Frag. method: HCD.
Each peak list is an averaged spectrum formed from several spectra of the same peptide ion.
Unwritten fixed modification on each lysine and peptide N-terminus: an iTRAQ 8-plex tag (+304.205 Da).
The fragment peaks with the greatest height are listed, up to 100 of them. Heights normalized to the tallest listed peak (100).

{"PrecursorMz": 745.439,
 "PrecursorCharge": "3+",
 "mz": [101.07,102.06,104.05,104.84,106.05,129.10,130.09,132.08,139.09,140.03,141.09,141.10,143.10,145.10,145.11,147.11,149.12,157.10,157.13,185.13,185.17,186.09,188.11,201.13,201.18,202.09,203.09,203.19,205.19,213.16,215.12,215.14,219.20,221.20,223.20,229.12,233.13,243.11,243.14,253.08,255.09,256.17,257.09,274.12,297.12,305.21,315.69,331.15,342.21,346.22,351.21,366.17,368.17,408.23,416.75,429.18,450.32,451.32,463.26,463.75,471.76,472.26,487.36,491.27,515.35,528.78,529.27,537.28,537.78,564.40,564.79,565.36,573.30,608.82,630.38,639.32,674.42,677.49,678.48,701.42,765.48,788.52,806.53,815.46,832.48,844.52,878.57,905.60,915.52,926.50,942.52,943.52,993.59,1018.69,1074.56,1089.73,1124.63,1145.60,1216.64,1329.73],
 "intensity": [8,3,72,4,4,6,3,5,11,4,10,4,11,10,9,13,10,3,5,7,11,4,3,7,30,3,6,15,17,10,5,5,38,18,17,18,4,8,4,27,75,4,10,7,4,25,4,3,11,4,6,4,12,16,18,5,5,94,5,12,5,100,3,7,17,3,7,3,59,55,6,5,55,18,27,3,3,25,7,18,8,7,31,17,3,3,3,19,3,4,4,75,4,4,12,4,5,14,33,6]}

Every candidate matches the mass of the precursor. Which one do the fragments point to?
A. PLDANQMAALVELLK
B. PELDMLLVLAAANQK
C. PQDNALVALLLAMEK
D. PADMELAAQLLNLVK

Pick A, PLDANQMAALVELLK.

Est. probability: 0.99
Marked peaks: 101.07 is Imm-Q, 102.06 is Imm-E, 104.05 is Imm-M, 256.17 is internal AAL, 274.12 is internal MAA, 305.21 is intact tag, 331.15 is internal QMA, 342.21 is internal LVE, 429.18 is internal DANQ, 451.32 is y1, 487.36 is a2, 515.35 is b2, 564.40 is y2, 630.38 is b3, 677.49 is y3, 701.42 is b4, 788.52 is y4-H2O, 806.53 is y4, 815.46 is b5, 905.60 is y5, 915.52 is a6, 926.50 is b6-NH3, 943.52 is b6, 1018.69 is y6, 1074.56 is b7, 1089.73 is y7, 1145.60 is b8, 1216.64 is b9, 1329.73 is b10